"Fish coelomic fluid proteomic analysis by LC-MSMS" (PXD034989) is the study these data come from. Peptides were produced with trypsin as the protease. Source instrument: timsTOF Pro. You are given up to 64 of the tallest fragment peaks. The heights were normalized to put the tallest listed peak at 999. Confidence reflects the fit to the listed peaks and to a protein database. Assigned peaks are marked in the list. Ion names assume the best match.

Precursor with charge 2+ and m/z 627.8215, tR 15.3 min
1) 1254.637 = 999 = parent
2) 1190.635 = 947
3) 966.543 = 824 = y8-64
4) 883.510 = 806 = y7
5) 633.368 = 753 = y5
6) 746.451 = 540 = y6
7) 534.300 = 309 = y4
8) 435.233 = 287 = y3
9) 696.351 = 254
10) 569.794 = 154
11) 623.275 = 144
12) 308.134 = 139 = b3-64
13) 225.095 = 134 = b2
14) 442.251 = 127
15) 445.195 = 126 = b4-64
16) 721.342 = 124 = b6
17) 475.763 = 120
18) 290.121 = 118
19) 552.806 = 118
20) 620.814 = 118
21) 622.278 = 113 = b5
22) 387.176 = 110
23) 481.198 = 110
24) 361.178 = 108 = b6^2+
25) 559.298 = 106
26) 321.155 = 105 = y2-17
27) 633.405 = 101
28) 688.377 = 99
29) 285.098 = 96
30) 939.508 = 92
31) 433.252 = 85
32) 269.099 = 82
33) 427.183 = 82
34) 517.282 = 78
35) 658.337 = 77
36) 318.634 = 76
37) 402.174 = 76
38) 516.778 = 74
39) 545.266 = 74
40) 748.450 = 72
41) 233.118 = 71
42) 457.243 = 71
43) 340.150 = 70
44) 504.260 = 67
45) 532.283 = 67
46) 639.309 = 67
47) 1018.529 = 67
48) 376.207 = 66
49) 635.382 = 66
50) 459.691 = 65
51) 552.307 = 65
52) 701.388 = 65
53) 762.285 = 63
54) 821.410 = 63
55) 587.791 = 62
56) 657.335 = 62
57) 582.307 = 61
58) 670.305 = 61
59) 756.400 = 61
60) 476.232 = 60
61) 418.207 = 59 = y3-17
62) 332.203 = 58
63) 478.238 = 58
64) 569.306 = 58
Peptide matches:
1) SHM[Oxidation]HIVVPYR, probability 99%
Formula: C56H87N17O14S
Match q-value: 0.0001